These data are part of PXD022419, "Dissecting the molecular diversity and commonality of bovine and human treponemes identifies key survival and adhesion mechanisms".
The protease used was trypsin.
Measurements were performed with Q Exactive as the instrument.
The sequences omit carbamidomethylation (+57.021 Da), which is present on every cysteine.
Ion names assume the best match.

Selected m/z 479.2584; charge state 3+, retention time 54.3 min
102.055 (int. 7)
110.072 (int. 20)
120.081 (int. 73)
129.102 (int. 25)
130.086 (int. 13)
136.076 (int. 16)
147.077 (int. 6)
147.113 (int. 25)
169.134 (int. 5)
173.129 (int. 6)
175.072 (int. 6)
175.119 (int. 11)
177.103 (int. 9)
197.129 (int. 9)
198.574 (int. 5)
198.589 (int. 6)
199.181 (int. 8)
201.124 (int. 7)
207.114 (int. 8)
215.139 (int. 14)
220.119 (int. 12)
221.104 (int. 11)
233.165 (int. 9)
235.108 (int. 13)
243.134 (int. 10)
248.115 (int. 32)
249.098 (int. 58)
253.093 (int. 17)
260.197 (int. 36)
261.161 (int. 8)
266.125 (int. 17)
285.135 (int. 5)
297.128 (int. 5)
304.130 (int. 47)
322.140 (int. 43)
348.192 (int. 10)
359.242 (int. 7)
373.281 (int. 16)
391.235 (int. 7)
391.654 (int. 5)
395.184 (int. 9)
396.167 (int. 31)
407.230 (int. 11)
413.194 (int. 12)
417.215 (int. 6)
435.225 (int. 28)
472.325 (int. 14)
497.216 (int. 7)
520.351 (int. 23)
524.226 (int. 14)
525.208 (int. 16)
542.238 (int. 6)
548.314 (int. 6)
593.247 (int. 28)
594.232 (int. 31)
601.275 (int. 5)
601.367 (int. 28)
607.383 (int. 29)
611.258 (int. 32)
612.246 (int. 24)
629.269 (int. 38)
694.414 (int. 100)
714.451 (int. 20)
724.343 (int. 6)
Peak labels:
  147.11 y1
  260.20 y2
  373.28 y3
  520.35 y4
  607.38 y5
  694.41 y6
  266.13 b2
  413.19 b3
  542.24 b4
  629.27 b5
  129.10 y1-H2O
  130.09 y1-NH3
  248.12 b2-H2O
  249.10 b2-NH3
  395.18 b3-H2O
  396.17 b3-NH3
  198.59 b3-NH3++
  524.23 b4-H2O
  525.21 b4-NH3
  611.26 b5-H2O
  612.25 b5-NH3
  724.34 b6-H2O
  601.28 a5
  147.08 SS-CO internal
  173.13 SI-CO internal
  175.07 SS internal
  201.12 SI internal
  207.11 SF-CO internal
  233.17 FI-CO internal
  235.11 SF internal
  261.16 FI internal
  285.14 HF internal
  304.13 SSF-H2O internal
  322.14 SSF internal
  348.19 SFI internal
  435.23 ISSF internal
  102.06 imm E
  110.07 imm H
  120.08 imm F
Assignment: QHFESISSFILK [confident, 99%]
Modifications: none
Theoretical neutral mass: 1434.7507 Da
Precursor mass error: +1.8 ppm
Bond coverage: 10 of 11
Protein: Metalloprotease TldD/E C-terminal domain-containing protein (FUT82_12650, A0A0B7GWA9)
Residues the ladder does not order: Q1-H2
Further peaks fit a co-eluting peptide: ELIEIAIR [z=2] - y1 175.12, b2 243.13, y3 359.24, y4 472.33, y5 601.37, y6 714.45